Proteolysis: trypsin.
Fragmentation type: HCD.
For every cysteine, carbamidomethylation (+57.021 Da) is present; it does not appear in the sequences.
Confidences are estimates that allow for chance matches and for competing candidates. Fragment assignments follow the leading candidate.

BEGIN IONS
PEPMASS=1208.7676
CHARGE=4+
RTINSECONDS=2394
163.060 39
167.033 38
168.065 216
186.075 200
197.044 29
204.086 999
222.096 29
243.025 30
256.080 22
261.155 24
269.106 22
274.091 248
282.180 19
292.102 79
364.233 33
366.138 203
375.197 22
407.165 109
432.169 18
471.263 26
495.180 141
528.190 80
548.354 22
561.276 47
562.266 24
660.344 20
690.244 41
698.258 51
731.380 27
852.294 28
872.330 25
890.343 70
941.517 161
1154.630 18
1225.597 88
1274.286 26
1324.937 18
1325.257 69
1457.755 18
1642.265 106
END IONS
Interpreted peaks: none made
Candidates, best first: none found